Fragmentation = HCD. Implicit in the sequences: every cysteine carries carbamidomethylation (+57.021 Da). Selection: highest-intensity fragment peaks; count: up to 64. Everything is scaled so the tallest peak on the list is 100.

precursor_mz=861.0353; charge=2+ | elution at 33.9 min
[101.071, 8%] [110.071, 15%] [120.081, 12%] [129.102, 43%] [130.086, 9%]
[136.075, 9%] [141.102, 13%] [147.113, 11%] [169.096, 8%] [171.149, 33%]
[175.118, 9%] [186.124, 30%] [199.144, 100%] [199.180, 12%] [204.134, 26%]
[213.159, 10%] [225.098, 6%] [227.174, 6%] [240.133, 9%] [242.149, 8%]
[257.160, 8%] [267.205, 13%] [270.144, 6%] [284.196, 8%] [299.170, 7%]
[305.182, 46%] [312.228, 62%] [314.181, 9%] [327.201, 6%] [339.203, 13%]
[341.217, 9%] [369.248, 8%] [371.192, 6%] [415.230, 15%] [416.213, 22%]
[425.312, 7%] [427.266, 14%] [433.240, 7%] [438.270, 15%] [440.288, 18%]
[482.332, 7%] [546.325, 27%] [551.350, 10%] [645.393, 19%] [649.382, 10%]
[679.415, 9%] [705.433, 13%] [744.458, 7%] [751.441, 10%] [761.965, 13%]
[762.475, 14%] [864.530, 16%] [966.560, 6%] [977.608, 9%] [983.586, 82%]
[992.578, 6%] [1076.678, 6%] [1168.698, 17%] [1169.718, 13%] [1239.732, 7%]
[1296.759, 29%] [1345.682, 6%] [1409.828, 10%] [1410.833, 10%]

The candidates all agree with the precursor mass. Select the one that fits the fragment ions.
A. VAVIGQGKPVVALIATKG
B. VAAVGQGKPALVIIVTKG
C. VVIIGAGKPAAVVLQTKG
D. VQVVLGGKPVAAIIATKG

Answer: C
For the b and y ions, the match counts are 3 for A, 6 for B, 19 for C and 5 for D.

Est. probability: 99%
Peak identities:
101.071: immonium Q
141.102: internal PA-28
169.096: internal PA
171.149: a(2)
186.124: y(2)-18
199.144: b(2)
199.180: internal II-28
204.134: y(2)
213.159: internal VI
227.174: internal II
240.133: internal PAA
242.149: internal LQ
257.160: internal AGK
284.196: internal IIG
299.170: internal IGAG
305.182: y(3)
312.228: b(3)
314.181: internal GAGK
339.203: internal PAAV
341.217: internal VLQ
415.230: y(4)-18
416.213: y(4)-17
425.312: b(4)
433.240: y(4)
438.270: internal PAAVV
440.288: internal VVLQ
482.332: b(5)
546.325: y(5)
551.350: internal PAAVVL
645.393: y(6)
705.433: y(15)^2
744.458: y(7)
761.965: y(16)^2
966.560: y(10)-17
977.608: b(11)
983.586: y(10)
1076.678: b(12)
1168.698: y(12)
1239.732: y(13)
1296.759: y(14)
1409.828: y(15)
1410.833: y(15) M+1